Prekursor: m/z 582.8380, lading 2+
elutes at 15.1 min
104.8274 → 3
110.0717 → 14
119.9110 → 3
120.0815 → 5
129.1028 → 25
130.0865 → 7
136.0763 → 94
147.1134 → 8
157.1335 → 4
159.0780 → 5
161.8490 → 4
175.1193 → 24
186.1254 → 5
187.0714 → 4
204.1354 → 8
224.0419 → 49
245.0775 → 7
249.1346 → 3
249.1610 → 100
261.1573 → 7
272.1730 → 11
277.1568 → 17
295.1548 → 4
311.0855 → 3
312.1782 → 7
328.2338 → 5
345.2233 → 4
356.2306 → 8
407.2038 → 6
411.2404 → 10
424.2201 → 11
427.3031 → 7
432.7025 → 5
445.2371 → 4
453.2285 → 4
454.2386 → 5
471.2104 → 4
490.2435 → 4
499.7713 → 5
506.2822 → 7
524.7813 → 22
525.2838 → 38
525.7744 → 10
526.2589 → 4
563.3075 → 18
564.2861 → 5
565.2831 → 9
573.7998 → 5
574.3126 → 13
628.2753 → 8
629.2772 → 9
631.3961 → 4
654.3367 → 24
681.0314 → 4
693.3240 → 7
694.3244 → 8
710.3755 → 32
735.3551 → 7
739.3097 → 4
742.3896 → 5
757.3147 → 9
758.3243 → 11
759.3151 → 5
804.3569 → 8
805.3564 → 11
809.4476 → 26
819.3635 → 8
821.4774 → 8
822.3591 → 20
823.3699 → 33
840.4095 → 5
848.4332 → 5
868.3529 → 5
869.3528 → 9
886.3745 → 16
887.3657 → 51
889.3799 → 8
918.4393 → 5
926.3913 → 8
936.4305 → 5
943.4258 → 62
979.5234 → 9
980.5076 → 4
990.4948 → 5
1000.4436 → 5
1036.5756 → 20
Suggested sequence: KGGIVFGPHPR
Est. probability: 99%
Next best: none close
Modified residues: none
Formula: C54H85N17O12
Calculated mass: 1163.6564 Da
Precursor mass error: +4.4 ppm
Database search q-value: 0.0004
Protein match: Large ribosomal subunit protein uL4 (rplD, A0A1M6G7V7)
Protein positions: 85-95
Neutral mass: 1163.661 Da
Residues the ladder does not order: G3-I4, P8-H9
Peak labels: 110.0717 imm. H, 120.0815 imm. F, 175.1193 y1, 186.1254 b2, 272.1730 y2, 328.2338 a4, 356.2306 b4, 506.2822 y4, 563.3075 y5, 710.3755 y6, 809.4476 y7, 1036.5756 y10

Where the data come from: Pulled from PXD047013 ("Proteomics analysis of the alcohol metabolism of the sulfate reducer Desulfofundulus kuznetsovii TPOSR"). The sample was obtained from Desulfofundulus sp. TPOSR. Recorded for this sample: strain: TPOSR (DSM 110707); genome: GCF_011393055.1; material: cells; treatment: lactate (20 mM) as electron donor; time: mid-exponential phase. Cleavage enzyme: trypsin. Note that the data were acquired on Orbitrap Exploris 480 with HCD fragmentation.